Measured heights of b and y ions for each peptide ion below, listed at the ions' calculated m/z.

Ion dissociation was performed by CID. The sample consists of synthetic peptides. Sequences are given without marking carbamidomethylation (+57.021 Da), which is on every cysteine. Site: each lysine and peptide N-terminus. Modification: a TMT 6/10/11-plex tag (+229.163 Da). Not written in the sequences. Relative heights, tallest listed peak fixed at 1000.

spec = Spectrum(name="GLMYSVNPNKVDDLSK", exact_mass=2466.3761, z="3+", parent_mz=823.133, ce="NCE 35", mz=[287.192,288.700,346.213,376.276,400.276,403.727,453.261,463.308,531.316,576.392,631.890,688.911,691.419,694.380,737.438,781.412,794.459,806.446,831.476,843.993,880.480,887.509,888.990,905.514,946.503,969.041,994.523,1003.045,1034.561,1046.561,1091.576,1205.619,1376.815,1473.868,1587.911], intensity=[108,41,27,743,162,41,27,162,216,865,108,189,473,378,473,514,1000,473,68,95,230,338,905,216,676,176,338,189,284,162,108,68,41,41,27], ann=["b1","y3^2+","y4^2+","y1","b2","y5^2+","y6^2+","y2","b3","y3","y7^2+","y8^2+","y4","b4","y9^2+","b5","y10^2+","y5","b11^2+","y11^2+","b6","y12^2+","b12^2+","y6","b13^2+","y13^2+","b7","b14^2+","y14^2+","b15^2+","b8","b9","y8","y9","y10"])

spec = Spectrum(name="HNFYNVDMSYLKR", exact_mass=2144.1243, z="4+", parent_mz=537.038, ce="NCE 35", mz=[175.119,241.140,314.674,367.229,396.206,404.766,448.282,452.250,453.227,481.272,502.761,506.604,513.802,560.275,571.315,593.641,620.850,625.795,628.340,669.311,677.871,750.843,759.403,791.404,832.937,905.447], intensity=[10,100,330,100,80,20,40,30,310,130,150,50,250,70,610,10,370,30,160,60,1000,150,630,50,40,10], ann=["y1","b2^2+","b3^2+","b1","b4^2+","y4^2+","y5^2+","y9^3+","b5^2+","b2","b6^2+","y10^3+","y6^2+","b7^2+","y7^2+","y12^3+","y8^2+","b8^2+","b3","b9^2+","y9^2+","b10^2+","y10^2+","b4","y11^2+","b5"])

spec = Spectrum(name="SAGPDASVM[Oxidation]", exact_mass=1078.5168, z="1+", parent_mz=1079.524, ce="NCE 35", mz=[317.202,388.239,445.261,635.271,657.341,692.292,728.378,763.329,815.410,914.478], intensity=[20,50,50,20,1000,50,210,40,310,640], ann=["b1","b2","b3","y6","b5","y7","b6","y8","b7","b8"])

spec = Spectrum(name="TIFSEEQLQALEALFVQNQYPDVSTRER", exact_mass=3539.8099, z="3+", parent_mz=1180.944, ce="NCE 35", mz=[331.218,374.209,444.302,480.249,561.310,591.370,648.342,678.402,682.831,746.861,747.411,796.395,807.445,862.438,926.471,936.488,959.490,961.990,1026.511,1064.546,1083.053,1118.572,1122.554,1239.143,1250.612,1303.172,1305.689,1364.655,1367.693,1376.726,1432.215,1475.731,1489.810,1492.714,1549.265,1591.782,1605.807,1618.853,1683.856,1689.890,1738.851,1802.974,1922.972,1950.042], intensity=[20,90,150,20,10,270,50,70,50,50,580,50,210,20,60,210,90,410,50,310,90,190,20,130,10,210,270,20,150,220,170,670,180,20,1000,20,470,240,180,170,20,190,20,120], ann=["b1","y6^2+","b2","y8^2+","y4","b3","y5","b4","y11^2+","y12^2+","y6","y13^2+","b5","y7","y15^2+","b6","y8","y16^2+","y17^2+","b7","y18^2+","y19^2+","y9","y21^2+","y10","y22^2+","b9","y11","y23^2+","b10","y24^2+","y25^2+","b11","y12","y26^2+","y13","y27^2+","b12","b27^2+","b13","y14","b14","y16","b15"])

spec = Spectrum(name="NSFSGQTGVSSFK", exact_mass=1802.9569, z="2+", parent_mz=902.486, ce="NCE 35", mz=[344.213,376.276,431.245,523.344,541.806,570.317,578.314,610.376,613.833,665.346,697.408,722.367,796.477,850.426,853.498,951.473,954.546,1008.495,1082.604,1107.563,1139.626,1194.595,1226.658,1281.627,1373.726,1428.696,1460.758], intensity=[260,500,320,310,30,50,310,360,10,380,1000,250,210,730,640,280,570,330,110,570,440,240,570,120,190,240,210], ann=["b1","y1","b2","y2","y8^2+","y9^2+","b3","y3","y10^2+","b4","y4","b5","y5","b6","y6","b7","y7","b8","y8","b9","y9","b10","y10","b11","y11","b12","y12"])

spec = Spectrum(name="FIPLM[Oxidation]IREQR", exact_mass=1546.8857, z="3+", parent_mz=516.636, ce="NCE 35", mz=[175.119,294.664,303.178,351.206,377.239,424.724,432.220,481.266,490.323,529.792,558.844,586.334,623.365,687.394,700.460,701.405,847.495], intensity=[33,11,934,44,33,33,33,33,275,11,66,33,1000,176,121,44,22], ann=["y1","y4^2+","y2","y5^2+","b1","y6^2+","y3","y7^2+","b2","y8^2+","b7^2+","y9^2+","b8^2+","b9^2+","b4","y5","b5"])

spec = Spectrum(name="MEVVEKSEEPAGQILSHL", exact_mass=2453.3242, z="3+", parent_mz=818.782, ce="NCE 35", mz=[269.161,356.193,361.211,469.277,490.253,582.361,587.849,589.322,631.365,688.390,695.886,710.420,760.408,767.441,808.934,844.453,872.963,883.978,933.512,935.531,936.992,983.046,993.535,1047.568,1050.077,1064.573,1093.593,1174.691,1280.648,1390.765,1519.808], intensity=[70,80,30,60,70,50,100,100,90,160,390,20,870,50,40,220,180,20,40,160,950,50,1000,50,860,30,600,20,20,30,90], ann=["y2","y3","b1","y4","b2","y5","b6^2+","b3","b7^2+","b4","b8^2+","y6","b9^2+","y7","b10^2+","b11^2+","b12^2+","y14^2+","y15^2+","y9","b13^2+","y16^2+","b14^2+","y17^2+","b15^2+","y10","b16^2+","b6","y12","b8","b9"])

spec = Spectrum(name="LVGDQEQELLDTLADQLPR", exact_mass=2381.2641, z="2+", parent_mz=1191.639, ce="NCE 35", mz=[343.254,385.256,442.323,499.344,513.314,514.772,614.371,628.341,699.378,742.430,812.462,871.472,913.510,970.982,999.531,1020.516,1028.537,1128.573,1141.621,1241.657,1254.705,1354.742,1383.748,1469.769,1511.806,1570.816,1640.849,1683.900,1754.937,1768.908,1869.964,1883.935,1940.956,1998.023], intensity=[50,30,120,40,570,80,700,60,110,110,90,230,1000,40,130,20,280,350,220,250,230,230,130,760,160,70,100,70,90,420,460,60,150,30], ann=["b1","y3","b2","b3","y4","y9^2+","b4","y5","y6","b5","y7","b6","y8","y17^2+","b7","y18^2+","y9","b8","y10","b9","y11","b10","y12","b11","y13","b12","y14","b13","b14","y15","b15","y16","y17","b16"])

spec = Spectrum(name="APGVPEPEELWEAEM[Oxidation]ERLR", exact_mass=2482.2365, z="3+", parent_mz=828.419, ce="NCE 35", mz=[301.207,444.304,554.350,720.382,739.359,780.445,852.406,965.454,1092.026,1135.583,1155.070,1248.667], intensity=[300,100,400,200,900,500,400,200,1000,100,100,100], ann=["b1","y3","b4","y5","y11^2+","b6","y13^2+","y15^2+","y18^2+","b9","b18^2+","b10"])